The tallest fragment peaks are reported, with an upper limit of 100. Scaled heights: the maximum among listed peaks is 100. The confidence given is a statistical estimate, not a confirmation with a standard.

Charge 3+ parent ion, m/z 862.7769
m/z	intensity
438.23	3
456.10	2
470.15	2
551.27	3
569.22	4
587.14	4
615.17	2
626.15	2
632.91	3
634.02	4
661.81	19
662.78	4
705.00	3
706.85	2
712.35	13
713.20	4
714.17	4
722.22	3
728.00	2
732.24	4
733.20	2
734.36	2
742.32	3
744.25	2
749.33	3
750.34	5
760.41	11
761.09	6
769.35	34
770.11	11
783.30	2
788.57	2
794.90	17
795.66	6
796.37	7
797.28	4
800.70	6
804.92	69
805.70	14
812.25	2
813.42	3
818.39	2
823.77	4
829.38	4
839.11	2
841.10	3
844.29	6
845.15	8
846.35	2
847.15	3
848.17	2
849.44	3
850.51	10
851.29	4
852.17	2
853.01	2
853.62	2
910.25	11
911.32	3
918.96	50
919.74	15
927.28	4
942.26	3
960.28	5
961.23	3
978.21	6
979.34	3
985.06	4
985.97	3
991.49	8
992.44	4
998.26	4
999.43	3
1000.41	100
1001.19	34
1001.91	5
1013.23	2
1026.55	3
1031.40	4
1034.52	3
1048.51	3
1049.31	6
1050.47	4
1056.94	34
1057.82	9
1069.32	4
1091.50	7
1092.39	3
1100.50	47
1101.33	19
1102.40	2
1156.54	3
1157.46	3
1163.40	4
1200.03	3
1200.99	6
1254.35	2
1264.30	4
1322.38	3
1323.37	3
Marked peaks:
661.81 y13 2+
712.35 y14 2+
769.35 y15 2+
804.92 y16 2+
918.96 y18 2+
1000.41 y19 2+
1056.94 y20 2+
1100.50 y21 2+
794.90 b16 2+
760.41 y15-H2O 2+
991.49 y19-H2O 2+
910.25 y18-H2O 2+ or y8-NH3
Proposed sequence: VSSLSLYDIANTPGVAADVSHVNTR
Estimated confidence: firm, 99%
Mods: none
Theoretical neutral mass: 2585.3085 Da
Error: +0.1 ppm
Matched intensity: 51%
Backbone bonds with an ion: 9 of 24
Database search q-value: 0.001
From protein: Malate dehydrogenase (KP509_16G039200, A0A8T2SYX5)
Termini: one end was not made by the enzyme

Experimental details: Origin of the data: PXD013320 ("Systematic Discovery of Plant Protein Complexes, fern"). The sample was prepared from Ceratopteris richardii. Recorded for this sample: run type: fraction series; material: frond extract; extract: native extract, size exclusion chromatography. Protease used: trypsin. Spectrometer: Orbitrap Fusion. The fragment scans are low resolution (about ±0.5 m/z).